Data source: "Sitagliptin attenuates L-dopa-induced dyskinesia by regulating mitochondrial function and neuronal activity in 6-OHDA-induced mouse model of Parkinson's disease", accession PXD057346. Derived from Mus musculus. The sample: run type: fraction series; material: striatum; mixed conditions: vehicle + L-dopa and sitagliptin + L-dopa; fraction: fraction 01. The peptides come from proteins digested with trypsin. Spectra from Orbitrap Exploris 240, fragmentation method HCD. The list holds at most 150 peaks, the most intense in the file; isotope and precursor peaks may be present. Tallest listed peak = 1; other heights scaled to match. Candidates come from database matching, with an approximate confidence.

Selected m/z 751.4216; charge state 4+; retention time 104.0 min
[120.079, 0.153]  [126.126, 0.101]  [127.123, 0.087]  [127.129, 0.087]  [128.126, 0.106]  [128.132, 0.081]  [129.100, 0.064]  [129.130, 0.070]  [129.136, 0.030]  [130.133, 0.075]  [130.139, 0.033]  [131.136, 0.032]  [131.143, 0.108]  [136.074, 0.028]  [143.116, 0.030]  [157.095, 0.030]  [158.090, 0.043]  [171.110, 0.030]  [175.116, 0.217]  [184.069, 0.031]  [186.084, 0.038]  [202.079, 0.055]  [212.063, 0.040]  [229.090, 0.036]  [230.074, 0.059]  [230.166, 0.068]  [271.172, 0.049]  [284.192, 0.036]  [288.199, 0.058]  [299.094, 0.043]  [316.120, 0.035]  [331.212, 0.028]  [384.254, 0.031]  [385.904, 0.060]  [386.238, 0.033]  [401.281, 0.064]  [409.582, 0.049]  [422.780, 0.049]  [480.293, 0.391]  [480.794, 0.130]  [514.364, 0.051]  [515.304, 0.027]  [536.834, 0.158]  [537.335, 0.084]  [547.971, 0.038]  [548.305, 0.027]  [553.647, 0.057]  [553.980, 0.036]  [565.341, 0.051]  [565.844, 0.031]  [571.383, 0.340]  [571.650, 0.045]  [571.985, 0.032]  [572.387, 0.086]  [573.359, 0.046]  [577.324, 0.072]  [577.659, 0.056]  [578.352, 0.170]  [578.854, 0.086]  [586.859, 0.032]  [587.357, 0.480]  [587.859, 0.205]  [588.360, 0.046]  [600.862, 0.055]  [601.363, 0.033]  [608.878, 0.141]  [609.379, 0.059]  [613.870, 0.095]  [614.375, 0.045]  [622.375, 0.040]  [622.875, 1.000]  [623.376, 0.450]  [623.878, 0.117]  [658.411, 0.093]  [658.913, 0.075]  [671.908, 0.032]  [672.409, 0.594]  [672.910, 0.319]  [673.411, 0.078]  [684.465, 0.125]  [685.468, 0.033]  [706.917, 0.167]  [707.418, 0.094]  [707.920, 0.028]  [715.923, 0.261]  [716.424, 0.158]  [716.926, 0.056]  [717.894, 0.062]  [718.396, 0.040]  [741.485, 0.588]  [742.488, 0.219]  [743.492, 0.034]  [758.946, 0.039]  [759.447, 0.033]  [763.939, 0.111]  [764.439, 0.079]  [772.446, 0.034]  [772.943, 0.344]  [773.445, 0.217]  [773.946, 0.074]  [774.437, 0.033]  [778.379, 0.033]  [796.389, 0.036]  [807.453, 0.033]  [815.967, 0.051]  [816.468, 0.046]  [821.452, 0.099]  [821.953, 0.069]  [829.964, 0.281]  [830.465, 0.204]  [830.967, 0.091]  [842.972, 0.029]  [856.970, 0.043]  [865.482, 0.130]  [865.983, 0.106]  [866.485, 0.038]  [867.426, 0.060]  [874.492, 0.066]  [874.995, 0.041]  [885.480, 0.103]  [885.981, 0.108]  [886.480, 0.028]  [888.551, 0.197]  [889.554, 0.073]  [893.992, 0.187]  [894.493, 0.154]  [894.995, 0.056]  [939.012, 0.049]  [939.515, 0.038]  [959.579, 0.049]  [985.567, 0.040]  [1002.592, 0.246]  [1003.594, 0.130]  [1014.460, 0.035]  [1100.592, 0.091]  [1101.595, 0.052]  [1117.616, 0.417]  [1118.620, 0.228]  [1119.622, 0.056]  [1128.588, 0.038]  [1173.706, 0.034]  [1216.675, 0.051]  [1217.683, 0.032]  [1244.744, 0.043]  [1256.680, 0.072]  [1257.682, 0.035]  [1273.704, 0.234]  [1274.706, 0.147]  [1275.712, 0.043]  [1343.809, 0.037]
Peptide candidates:
1) (tmt)-TGVK(tmt)DLTAVSNNAGVDNFGLGLLLR (99%)
Elemental formula: C127[13C]8H226N34[15N]2O40
Calculated mass: 3001.6966 Da
Precursor mass error: -13.1 ppm
Explained intensity: 86%
Protein: Succinyl-CoA:3-ketoacid coenzyme A transferase 1, mitochondrial (Oxct1, Q9D0K2)
Protein positions: 80-104
Precursor neutral mass: 3001.657 Da
Stretches of unproven order: G2-K4
Annotated peaks:
ion	m/z
imm F	120.079
reporter ion	126.126
reporter ion	127.123
reporter ion	127.129
reporter ion	128.126
reporter ion	128.132
int. GV-CO	129.100
reporter ion	129.130
reporter ion	129.136
reporter ion	130.133
reporter ion	130.139
reporter ion	131.136
reporter ion	131.143
int. AV-CO	143.116
int. GV	157.095
y1-NH3+	158.090
int. AV	171.110
y1+	175.116
int. SN-H2O	184.069
int. NA	186.084
int. SN	202.079
int. NN	229.090
int. DN	230.074
tag ion	230.166
y2-NH3+	271.172
int. LGL	284.192
y2+	288.199
int. SNN	316.120
b1+	331.212
y3-NH3+	384.254
y3+	401.281
b4++	422.780
b5++	480.293
b5++ isotope	480.794
y4+	514.364
b6++	536.834
b6++ isotope	537.335
y5+	571.383
y5+ isotope	572.387
b7-H2O++	578.352
b7-H2O++ isotope	578.854
b7++	587.357
b7++ isotope	587.859
b7++ 2nd isotope	588.360
b8-H2O++	613.870
b8-H2O++ isotope	614.375
b8++	622.875
b8++ isotope	623.376
b8++ 2nd isotope	623.878
b9++	672.409
b9++ isotope	672.910
b9++ 2nd isotope	673.411
y6+	684.465
y6+ isotope	685.468
b10-H2O++	706.917
b10-H2O++ isotope	707.418
b10-H2O++ 2nd isotope	707.920
b10++	715.923
b10++ isotope	716.424
b10++ 2nd isotope	716.926
y7+	741.485
y7+ isotope	742.488
y7+ 2nd isotope	743.492
b11-H2O++	763.939
b11-H2O++ isotope	764.439
b11++	772.943
b11++ isotope	773.445
b11++ 2nd isotope	773.946
b12-NH3++	821.452
b12-NH3++ isotope	821.953
b12++	829.964
b12++ isotope	830.465
b12++ 2nd isotope	830.967
b13-NH3++	856.970
b13++	865.482
b13++ isotope	865.983
b13++ 2nd isotope	866.485
b14-NH3++	885.480
b14-NH3++ isotope	885.981
b14-NH3++ 2nd isotope	886.480
y8+	888.551
y8+ isotope	889.554
b14++	893.992
b14++ isotope	894.493
b14++ 2nd isotope	894.995
b5+	959.579
y9-NH3+	985.567
y9+	1002.592
y9+ isotope	1003.594
y10-NH3+	1100.592
y10-NH3+ isotope	1101.595
y10+	1117.616
y10+ isotope	1118.620
y10+ 2nd isotope	1119.622
b7+	1173.706
y11+	1216.675
y11+ isotope	1217.683
b8+	1244.744
y12-NH3+	1256.680
y12-NH3+ isotope	1257.682
y12+	1273.704
y12+ isotope	1274.706
y12+ 2nd isotope	1275.712
b9+	1343.809